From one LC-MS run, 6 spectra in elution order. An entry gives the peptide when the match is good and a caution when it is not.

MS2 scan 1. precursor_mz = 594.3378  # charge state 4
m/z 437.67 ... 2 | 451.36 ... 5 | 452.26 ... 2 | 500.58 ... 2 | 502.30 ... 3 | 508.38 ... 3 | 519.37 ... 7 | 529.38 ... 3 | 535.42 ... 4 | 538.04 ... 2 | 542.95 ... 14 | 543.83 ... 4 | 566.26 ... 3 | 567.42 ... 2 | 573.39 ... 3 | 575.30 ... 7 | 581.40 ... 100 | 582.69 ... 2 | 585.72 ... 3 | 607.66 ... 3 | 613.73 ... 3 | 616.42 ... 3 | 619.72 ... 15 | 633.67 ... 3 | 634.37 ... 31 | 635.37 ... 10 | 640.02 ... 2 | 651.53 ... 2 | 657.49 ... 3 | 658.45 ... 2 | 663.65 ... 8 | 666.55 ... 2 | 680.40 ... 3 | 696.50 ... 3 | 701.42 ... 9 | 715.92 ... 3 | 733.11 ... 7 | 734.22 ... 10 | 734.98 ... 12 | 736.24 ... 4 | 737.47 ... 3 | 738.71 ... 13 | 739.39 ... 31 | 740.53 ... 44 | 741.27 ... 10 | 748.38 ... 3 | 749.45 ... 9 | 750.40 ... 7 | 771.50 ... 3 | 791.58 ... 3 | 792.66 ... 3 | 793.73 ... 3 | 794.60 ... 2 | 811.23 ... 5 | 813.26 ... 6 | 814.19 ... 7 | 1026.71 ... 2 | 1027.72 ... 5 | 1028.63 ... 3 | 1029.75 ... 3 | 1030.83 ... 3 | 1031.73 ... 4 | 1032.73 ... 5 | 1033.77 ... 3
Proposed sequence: [+304.2071]-VDDDRK[+304.2071]HEIEAAIVR [90%]
Assignments:
m/z 437.67 ... 2 [n/a] | 451.36 ... 5 [n/a] | 452.26 ... 2 [n/a] | 500.58 ... 2 [n/a] | 502.30 ... 3 [n/a] | 508.38 ... 3 [n/a] | 519.37 ... 7 [n/a] | 529.38 ... 3 [y5] | 535.42 ... 4 [n/a] | 538.04 ... 2 [n/a] | 542.95 ... 14 [y11+++] | 543.83 ... 4 [n/a] | 566.26 ... 3 [n/a] | 567.42 ... 2 [n/a] | 573.39 ... 3 [n/a] | 575.30 ... 7 [n/a] | 581.40 ... 100 [y12+++] | 582.69 ... 2 [n/a] | 585.72 ... 3 [n/a] | 607.66 ... 3 [n/a] | 613.73 ... 3 [n/a] | 616.42 ... 3 [n/a] | 619.72 ... 15 [y13+++] | 633.67 ... 3 [n/a] | 634.37 ... 31 [b3] | 635.37 ... 10 [b3 isotope] | 640.02 ... 2 [n/a] | 651.53 ... 2 [n/a] | 657.49 ... 3 [n/a] | 658.45 ... 2 [n/a] | 663.65 ... 8 [b12+++] | 666.55 ... 2 [n/a] | 680.40 ... 3 [n/a] | 696.50 ... 3 [n/a] | 701.42 ... 9 [b13+++] | 715.92 ... 3 [n/a] | 733.11 ... 7 [n/a] | 734.22 ... 10 [b14+++] | 734.98 ... 12 [n/a] | 736.24 ... 4 [n/a] | 737.47 ... 3 [n/a] | 738.71 ... 13 [n/a] | 739.39 ... 31 [n/a] | 740.53 ... 44 [n/a] | 741.27 ... 10 [n/a] | 748.38 ... 3 [n/a] | 749.45 ... 9 [b4] | 750.40 ... 7 [n/a] | 771.50 ... 3 [y7] | 791.58 ... 3 [n/a] | 792.66 ... 3 [n/a] | 793.73 ... 3 [n/a] | 794.60 ... 2 [n/a] | 811.23 ... 5 [n/a] | 813.26 ... 6 [n/a] | 814.19 ... 7 [n/a] | 1026.71 ... 2 [n/a] | 1027.72 ... 5 [n/a] | 1028.63 ... 3 [n/a] | 1029.75 ... 3 [n/a] | 1030.83 ... 3 [n/a] | 1031.73 ... 4 [n/a] | 1032.73 ... 5 [n/a] | 1033.77 ... 3 [n/a]

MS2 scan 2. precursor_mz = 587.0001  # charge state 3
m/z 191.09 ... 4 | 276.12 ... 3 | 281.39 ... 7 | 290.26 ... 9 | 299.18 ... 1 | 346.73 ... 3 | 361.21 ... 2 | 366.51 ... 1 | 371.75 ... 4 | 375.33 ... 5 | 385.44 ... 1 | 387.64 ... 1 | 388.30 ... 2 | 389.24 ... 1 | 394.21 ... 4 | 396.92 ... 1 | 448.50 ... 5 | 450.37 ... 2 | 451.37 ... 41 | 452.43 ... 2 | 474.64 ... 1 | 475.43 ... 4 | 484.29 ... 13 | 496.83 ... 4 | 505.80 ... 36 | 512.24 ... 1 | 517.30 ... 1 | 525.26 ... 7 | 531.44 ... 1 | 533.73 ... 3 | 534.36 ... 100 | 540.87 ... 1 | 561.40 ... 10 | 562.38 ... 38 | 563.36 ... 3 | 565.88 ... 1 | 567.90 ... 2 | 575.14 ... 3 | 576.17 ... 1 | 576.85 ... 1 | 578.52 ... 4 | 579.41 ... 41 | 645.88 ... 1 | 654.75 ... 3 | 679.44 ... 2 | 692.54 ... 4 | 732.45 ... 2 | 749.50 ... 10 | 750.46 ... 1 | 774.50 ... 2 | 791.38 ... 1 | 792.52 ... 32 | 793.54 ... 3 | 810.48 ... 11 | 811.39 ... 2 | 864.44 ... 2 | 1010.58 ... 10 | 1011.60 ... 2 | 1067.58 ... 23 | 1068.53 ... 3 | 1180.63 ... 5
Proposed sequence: [+304.2071]-FVSENEGLAGK[+304.2071] [55%]; alternatively [+304.2071]-FVSENEGALGK[+304.2071] [20%]; alternatively another sequence or form [25%]
The order of two neighbouring residues is in doubt.
Assignments under the best match:
m/z 191.09 ... 4 [n/a] | 276.12 ... 3 [n/a] | 281.39 ... 7 [n/a] | 290.26 ... 9 [y3++] | 299.18 ... 1 [n/a] | 346.73 ... 3 [y4++] | 361.21 ... 2 [n/a] | 366.51 ... 1 [n/a] | 371.75 ... 4 [n/a] | 375.33 ... 5 [y5++] | 385.44 ... 1 [n/a] | 387.64 ... 1 [n/a] | 388.30 ... 2 [n/a] | 389.24 ... 1 [n/a] | 394.21 ... 4 [n/a] | 396.92 ... 1 [n/a] | 448.50 ... 5 [n/a] | 450.37 ... 2 [n/a] | 451.37 ... 41 [y1] | 452.43 ... 2 [n/a] | 474.64 ... 1 [n/a] | 475.43 ... 4 [n/a] | 484.29 ... 13 [n/a] | 496.83 ... 4 [n/a] | 505.80 ... 36 [b6++] | 512.24 ... 1 [n/a] | 517.30 ... 1 [n/a] | 525.26 ... 7 [b7-H2O++] | 531.44 ... 1 [n/a] | 533.73 ... 3 [n/a] | 534.36 ... 100 [b7++] | 540.87 ... 1 [n/a] | 561.40 ... 10 [y8++ or y3-H2O] | 562.38 ... 38 [y3-NH3] | 563.36 ... 3 [y3-NH3 isotope] | 565.88 ... 1 [n/a] | 567.90 ... 2 [n/a] | 575.14 ... 3 [n/a] | 576.17 ... 1 [n/a] | 576.85 ... 1 [n/a] | 578.52 ... 4 [n/a] | 579.41 ... 41 [y3] | 645.88 ... 1 [n/a] | 654.75 ... 3 [n/a] | 679.44 ... 2 [n/a] | 692.54 ... 4 [y4] | 732.45 ... 2 [n/a] | 749.50 ... 10 [y5 or b4-H2O] | 750.46 ... 1 [n/a] | 774.50 ... 2 [n/a] | 791.38 ... 1 [n/a] | 792.52 ... 32 [n/a] | 793.54 ... 3 [n/a] | 810.48 ... 11 [n/a] | 811.39 ... 2 [n/a] | 864.44 ... 2 [n/a] | 1010.58 ... 10 [b6] | 1011.60 ... 2 [b6 isotope] | 1067.58 ... 23 [b7] | 1068.53 ... 3 [b7 isotope] | 1180.63 ... 5 [b8]

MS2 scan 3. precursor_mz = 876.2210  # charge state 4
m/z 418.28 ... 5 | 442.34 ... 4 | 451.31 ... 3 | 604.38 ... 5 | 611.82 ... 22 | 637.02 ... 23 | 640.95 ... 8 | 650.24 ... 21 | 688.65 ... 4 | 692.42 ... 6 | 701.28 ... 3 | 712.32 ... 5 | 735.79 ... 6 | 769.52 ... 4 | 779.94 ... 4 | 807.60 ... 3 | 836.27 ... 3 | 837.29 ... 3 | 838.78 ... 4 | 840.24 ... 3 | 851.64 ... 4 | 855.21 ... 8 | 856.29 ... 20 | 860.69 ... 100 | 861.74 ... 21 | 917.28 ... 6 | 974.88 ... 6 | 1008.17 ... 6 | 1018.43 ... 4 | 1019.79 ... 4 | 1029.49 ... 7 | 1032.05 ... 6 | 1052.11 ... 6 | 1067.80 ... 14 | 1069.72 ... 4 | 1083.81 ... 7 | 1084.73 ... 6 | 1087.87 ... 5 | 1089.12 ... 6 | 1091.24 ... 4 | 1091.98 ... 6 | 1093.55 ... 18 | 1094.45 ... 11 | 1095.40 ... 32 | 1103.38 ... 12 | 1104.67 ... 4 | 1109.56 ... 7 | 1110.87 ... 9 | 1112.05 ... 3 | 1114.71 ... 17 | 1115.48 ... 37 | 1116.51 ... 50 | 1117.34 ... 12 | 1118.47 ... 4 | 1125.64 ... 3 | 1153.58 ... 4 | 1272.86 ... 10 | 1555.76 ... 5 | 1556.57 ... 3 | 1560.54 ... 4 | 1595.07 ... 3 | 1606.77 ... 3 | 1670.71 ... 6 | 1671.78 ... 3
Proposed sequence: none found

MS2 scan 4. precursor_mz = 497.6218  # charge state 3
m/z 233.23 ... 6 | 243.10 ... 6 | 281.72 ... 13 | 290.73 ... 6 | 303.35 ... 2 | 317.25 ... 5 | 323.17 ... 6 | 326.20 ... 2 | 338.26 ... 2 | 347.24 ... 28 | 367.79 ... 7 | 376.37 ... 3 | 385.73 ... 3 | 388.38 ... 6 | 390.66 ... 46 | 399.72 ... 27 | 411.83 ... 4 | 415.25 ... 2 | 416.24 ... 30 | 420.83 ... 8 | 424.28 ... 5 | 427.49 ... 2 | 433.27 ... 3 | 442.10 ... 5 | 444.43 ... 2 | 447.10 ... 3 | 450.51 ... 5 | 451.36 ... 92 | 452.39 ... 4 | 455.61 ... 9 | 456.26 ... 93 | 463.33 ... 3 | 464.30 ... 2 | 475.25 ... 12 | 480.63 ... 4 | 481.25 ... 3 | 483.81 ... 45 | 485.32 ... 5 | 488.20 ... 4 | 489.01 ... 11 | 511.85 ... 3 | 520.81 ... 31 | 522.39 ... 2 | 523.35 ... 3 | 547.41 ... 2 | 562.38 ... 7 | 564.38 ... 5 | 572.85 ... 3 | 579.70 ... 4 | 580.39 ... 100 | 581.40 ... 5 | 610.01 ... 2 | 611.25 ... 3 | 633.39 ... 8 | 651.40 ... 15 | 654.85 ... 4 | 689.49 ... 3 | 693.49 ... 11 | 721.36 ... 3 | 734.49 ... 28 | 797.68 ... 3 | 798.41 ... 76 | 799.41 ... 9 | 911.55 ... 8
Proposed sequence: [+304.2071]-QMSFLEK[+304.2071] [85%]; alternatively another sequence or form [15%]
Assignments:
m/z 233.23 ... 6 [n/a] | 243.10 ... 6 [n/a] | 281.72 ... 13 [n/a] | 290.73 ... 6 [n/a] | 303.35 ... 2 [n/a] | 317.25 ... 5 [n/a] | 323.17 ... 6 [n/a] | 326.20 ... 2 [n/a] | 338.26 ... 2 [n/a] | 347.24 ... 28 [y3++] | 367.79 ... 7 [n/a] | 376.37 ... 3 [n/a] | 385.73 ... 3 [n/a] | 388.38 ... 6 [n/a] | 390.66 ... 46 [b4-H2O++] | 399.72 ... 27 [b4++] | 411.83 ... 4 [n/a] | 415.25 ... 2 [n/a] | 416.24 ... 30 [n/a] | 420.83 ... 8 [y4++] | 424.28 ... 5 [n/a] | 427.49 ... 2 [n/a] | 433.27 ... 3 [b1] | 442.10 ... 5 [n/a] | 444.43 ... 2 [n/a] | 447.10 ... 3 [n/a] | 450.51 ... 5 [n/a] | 451.36 ... 92 [y1] | 452.39 ... 4 [y1 isotope] | 455.61 ... 9 [n/a] | 456.26 ... 93 [b5++] | 463.33 ... 3 [n/a] | 464.30 ... 2 [n/a] | 475.25 ... 12 [n/a] | 480.63 ... 4 [n/a] | 481.25 ... 3 [n/a] | 483.81 ... 45 [n/a] | 485.32 ... 5 [n/a] | 488.20 ... 4 [n/a] | 489.01 ... 11 [n/a] | 511.85 ... 3 [n/a] | 520.81 ... 31 [b6++] | 522.39 ... 2 [n/a] | 523.35 ... 3 [n/a] | 547.41 ... 2 [n/a] | 562.38 ... 7 [y2-H2O] | 564.38 ... 5 [b2] | 572.85 ... 3 [n/a] | 579.70 ... 4 [n/a] | 580.39 ... 100 [y2] | 581.40 ... 5 [y2 isotope] | 610.01 ... 2 [n/a] | 611.25 ... 3 [n/a] | 633.39 ... 8 [b3-H2O] | 651.40 ... 15 [b3] | 654.85 ... 4 [n/a] | 689.49 ... 3 [n/a] | 693.49 ... 11 [y3] | 721.36 ... 3 [n/a] | 734.49 ... 28 [n/a] | 797.68 ... 3 [n/a] | 798.41 ... 76 [b4] | 799.41 ... 9 [b4 isotope] | 911.55 ... 8 [b5]

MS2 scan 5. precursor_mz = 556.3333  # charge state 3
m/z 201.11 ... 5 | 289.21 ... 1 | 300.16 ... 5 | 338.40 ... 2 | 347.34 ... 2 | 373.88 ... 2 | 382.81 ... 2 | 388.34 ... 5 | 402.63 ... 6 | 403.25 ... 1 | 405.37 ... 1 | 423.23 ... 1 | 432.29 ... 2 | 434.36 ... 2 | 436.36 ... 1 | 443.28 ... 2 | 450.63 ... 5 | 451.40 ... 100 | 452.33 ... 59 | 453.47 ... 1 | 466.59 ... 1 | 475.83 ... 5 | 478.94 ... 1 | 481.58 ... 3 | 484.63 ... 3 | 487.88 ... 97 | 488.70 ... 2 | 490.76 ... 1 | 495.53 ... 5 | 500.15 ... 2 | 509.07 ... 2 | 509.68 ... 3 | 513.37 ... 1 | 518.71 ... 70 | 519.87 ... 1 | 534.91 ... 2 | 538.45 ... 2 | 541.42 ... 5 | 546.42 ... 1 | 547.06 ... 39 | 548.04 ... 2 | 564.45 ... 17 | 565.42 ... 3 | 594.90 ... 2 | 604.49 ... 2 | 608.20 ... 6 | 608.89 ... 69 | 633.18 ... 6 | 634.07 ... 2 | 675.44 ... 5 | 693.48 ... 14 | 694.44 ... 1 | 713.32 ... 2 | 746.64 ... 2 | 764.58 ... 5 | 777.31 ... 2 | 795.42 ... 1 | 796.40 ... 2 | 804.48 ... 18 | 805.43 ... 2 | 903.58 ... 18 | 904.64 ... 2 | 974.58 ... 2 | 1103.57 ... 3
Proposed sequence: [+304.2071]-GLEAEVAELK[+304.2071] [95%]
Assignments:
m/z 201.11 ... 5 [n/a] | 289.21 ... 1 [n/a] | 300.16 ... 5 [n/a] | 338.40 ... 2 [n/a] | 347.34 ... 2 [n/a] | 373.88 ... 2 [n/a] | 382.81 ... 2 [n/a] | 388.34 ... 5 [n/a] | 402.63 ... 6 [n/a] | 403.25 ... 1 [n/a] | 405.37 ... 1 [n/a] | 423.23 ... 1 [n/a] | 432.29 ... 2 [n/a] | 434.36 ... 2 [y1-NH3] | 436.36 ... 1 [n/a] | 443.28 ... 2 [n/a] | 450.63 ... 5 [n/a] | 451.40 ... 100 [y1] | 452.33 ... 59 [n/a] | 453.47 ... 1 [n/a] | 466.59 ... 1 [n/a] | 475.83 ... 5 [n/a] | 478.94 ... 1 [n/a] | 481.58 ... 3 [n/a] | 484.63 ... 3 [n/a] | 487.88 ... 97 [b7++] | 488.70 ... 2 [n/a] | 490.76 ... 1 [n/a] | 495.53 ... 5 [n/a] | 500.15 ... 2 [n/a] | 509.07 ... 2 [n/a] | 509.68 ... 3 [n/a] | 513.37 ... 1 [n/a] | 518.71 ... 70 [n/a] | 519.87 ... 1 [n/a] | 534.91 ... 2 [n/a] | 538.45 ... 2 [n/a] | 541.42 ... 5 [n/a] | 546.42 ... 1 [n/a] | 547.06 ... 39 [n/a] | 548.04 ... 2 [n/a] | 564.45 ... 17 [y2] | 565.42 ... 3 [y2 isotope] | 594.90 ... 2 [n/a] | 604.49 ... 2 [n/a] | 608.20 ... 6 [n/a] | 608.89 ... 69 [b9++] | 633.18 ... 6 [n/a] | 634.07 ... 2 [n/a] | 675.44 ... 5 [n/a] | 693.48 ... 14 [y3] | 694.44 ... 1 [y3 isotope] | 713.32 ... 2 [n/a] | 746.64 ... 2 [n/a] | 764.58 ... 5 [y4] | 777.31 ... 2 [n/a] | 795.42 ... 1 [n/a] | 796.40 ... 2 [n/a] | 804.48 ... 18 [b5] | 805.43 ... 2 [b5 isotope] | 903.58 ... 18 [b6] | 904.64 ... 2 [b6 isotope] | 974.58 ... 2 [b7] | 1103.57 ... 3 [b8]

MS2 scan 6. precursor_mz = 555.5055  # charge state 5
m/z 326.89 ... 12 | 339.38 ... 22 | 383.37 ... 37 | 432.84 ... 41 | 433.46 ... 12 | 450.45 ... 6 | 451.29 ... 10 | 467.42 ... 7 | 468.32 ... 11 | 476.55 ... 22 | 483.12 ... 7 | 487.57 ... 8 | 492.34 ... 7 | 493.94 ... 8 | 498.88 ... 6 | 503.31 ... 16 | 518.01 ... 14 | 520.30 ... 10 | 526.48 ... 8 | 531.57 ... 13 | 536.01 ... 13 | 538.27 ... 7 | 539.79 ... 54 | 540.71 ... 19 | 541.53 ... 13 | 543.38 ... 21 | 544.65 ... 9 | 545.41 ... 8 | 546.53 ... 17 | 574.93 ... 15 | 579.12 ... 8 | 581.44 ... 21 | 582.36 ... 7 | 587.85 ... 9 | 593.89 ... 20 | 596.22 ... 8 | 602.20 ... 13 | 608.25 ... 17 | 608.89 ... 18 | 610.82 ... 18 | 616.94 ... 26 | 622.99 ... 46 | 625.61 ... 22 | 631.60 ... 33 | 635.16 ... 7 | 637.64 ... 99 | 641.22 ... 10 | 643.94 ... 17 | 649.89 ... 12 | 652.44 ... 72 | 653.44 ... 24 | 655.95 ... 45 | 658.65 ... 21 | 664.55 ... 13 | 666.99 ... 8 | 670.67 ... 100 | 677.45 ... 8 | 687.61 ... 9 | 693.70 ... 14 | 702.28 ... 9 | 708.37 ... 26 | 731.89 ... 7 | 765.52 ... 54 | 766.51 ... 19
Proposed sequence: unknown

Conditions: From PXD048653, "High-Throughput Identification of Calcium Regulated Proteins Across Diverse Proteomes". The sample was sourced from Homo sapiens. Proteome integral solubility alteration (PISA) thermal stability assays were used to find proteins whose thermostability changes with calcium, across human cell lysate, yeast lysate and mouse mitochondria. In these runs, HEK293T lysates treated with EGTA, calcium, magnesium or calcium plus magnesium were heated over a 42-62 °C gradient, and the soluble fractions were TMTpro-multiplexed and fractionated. The sample: strain: HEK293T; material: cell lysate, soluble fraction after heating; treatment: thermal gradient 42-62 °C (PISA); fraction: 2. Digestion: trypsin. Acquisition: CID on Orbitrap Eclipse. Fragment masses are of low resolution, good to about 0.5 m/z.